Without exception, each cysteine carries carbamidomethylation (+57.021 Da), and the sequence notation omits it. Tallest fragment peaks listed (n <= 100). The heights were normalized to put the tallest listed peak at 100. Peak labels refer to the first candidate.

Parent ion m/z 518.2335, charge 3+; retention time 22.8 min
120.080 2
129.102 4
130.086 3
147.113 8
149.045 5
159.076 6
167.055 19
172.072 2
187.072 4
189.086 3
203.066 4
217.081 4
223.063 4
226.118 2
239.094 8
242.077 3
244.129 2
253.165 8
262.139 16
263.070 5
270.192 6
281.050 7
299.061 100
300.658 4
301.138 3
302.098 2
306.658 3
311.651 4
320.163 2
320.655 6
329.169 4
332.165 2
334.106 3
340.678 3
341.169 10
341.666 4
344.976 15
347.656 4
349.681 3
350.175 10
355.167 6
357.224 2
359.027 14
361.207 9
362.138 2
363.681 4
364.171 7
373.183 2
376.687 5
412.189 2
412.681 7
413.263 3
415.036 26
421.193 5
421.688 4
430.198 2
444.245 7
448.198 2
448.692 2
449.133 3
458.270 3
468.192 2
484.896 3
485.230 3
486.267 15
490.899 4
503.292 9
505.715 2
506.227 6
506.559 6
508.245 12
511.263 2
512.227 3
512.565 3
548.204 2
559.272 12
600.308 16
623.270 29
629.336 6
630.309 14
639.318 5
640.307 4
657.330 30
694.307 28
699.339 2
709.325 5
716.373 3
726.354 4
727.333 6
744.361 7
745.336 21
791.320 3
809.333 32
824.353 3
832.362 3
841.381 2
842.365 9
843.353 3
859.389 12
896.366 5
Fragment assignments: 147.113 [y1]; 262.139 [y2]; 361.207 [y3]; 508.245 [y4]; 623.270 [y5]; 694.307 [y6]; 347.656 [y6(2+)]; 809.333 [y7]; 896.366 [y8]; 270.192 [b2]; 357.224 [b3]; 486.267 [b4]; 600.308 [b5]; 300.658 [b5(2+)]; 657.330 [b6]; 329.169 [b6(2+)]; 744.361 [b7]; 859.389 [b8]; 430.198 [b8(2+)]; 129.102 [y1-H2O]; 130.086 [y1-NH3]; 244.129 [y2-H2O]; 444.245 [y4-CH4SO]; 559.272 [y5-CH4SO]; 630.309 [y6-CH4SO]; 745.336 [y7-CH4SO]; 791.320 [y7-H2O]; 832.362 [y8-CH4SO]; 468.192 [y9-H2O(2+)]; 253.165 [b2-NH3]; 639.318 [b6-H2O]; 640.307 [b6-NH3]; 320.163 [b6-H2O(2+)]; 320.655 [b6-NH3(2+)]; 726.354 [b7-H2O]; 727.333 [b7-NH3]; 363.681 [b7-H2O(2+)]; 364.171 [b7-NH3(2+)]; 841.381 [b8-H2O]; 842.365 [b8-NH3]; 421.193 [b8-H2O(2+)]; 421.688 [b8-NH3(2+)]; 458.270 [a4]; 629.336 [a6]; 512.227 [precursor-H2O(3+)]; 159.076 [DA-CO internal]; 172.072 [NG internal]; 187.072 [DA internal]; 189.086 [SE-CO internal]; 203.066 [SD internal]; 217.081 [SE internal]; 263.070 [DM(ox) internal]; 302.098 [DAD internal]; 334.106 [ADM(ox) internal]; 362.138 [DM(ox)V internal]; 373.183 [RSE internal]; 449.133 [DADM(ox) internal]; 512.565 [precursor-H2O(3+) M+1]
Putative peptide: LRSENGSDADM(ox)VDK (almost certain)
Elemental formula: C60H101N19O27S; Theoretical neutral mass: 1551.6835 Da; Bonds covered: 12 of 13; Protein: Zinc finger matrin-type protein 4 (ZMAT4, Q9H898); Location: 60-73; Taxon: Homo sapiens; Precursor neutral mass: 1551.679 Da; Stretches of unproven order: L1-R2

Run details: The analysed material came from Homo sapiens. Digestion was done with trypsin. The fragmentation method was HCD.